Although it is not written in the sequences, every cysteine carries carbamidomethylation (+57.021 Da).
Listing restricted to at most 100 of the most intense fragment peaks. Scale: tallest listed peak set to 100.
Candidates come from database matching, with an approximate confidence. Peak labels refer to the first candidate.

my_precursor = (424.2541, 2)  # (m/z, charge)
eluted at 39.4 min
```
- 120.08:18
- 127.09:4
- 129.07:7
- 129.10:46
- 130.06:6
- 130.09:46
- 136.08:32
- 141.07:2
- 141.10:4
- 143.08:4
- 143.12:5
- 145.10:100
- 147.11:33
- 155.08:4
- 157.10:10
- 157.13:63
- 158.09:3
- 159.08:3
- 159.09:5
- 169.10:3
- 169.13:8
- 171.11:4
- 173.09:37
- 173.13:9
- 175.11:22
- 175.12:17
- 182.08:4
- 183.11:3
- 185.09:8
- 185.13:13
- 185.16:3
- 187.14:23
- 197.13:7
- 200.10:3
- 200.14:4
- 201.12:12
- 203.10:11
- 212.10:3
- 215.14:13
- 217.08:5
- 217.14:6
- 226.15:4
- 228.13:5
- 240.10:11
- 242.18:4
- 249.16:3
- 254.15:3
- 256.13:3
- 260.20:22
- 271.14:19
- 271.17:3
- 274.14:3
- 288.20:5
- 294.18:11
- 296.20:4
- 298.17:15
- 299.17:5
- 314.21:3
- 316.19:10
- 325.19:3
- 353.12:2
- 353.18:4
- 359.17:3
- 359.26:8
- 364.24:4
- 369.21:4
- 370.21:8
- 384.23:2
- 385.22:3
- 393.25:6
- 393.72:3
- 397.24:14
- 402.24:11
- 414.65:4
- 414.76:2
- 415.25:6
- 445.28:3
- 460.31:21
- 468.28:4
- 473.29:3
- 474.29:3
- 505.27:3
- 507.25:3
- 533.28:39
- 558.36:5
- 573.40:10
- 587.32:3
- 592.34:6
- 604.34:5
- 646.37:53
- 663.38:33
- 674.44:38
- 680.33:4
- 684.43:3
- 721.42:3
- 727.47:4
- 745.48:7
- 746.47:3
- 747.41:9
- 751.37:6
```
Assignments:
m/z 120.08: imm F
m/z 129.10: y1-H2O
m/z 130.09: y1-NH3
m/z 147.11: y1
m/z 157.13: a2
m/z 185.13: b2
m/z 271.14: AAQ internal
m/z 393.25: y3
m/z 415.25: prec-H2O++
m/z 592.34: y5
m/z 663.38: y6
Proposed peptides:
1) ALAAQFVK 55%
2) TLTVSGLR via the M+1 peak 20%
Another sequence also explains some of the peaks.
Observed mass: 846.494 Da

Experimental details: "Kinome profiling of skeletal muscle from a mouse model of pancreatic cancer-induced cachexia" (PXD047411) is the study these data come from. Organism(s): Mus musculus. Sample conditions: strain: C57BL/6J; material: quadriceps muscle; extract: multiplexed kinase inhibitor bead enrichment. Protease for the digest: trypsin. Fragmentation: HCD; instrument: Q Exactive HF.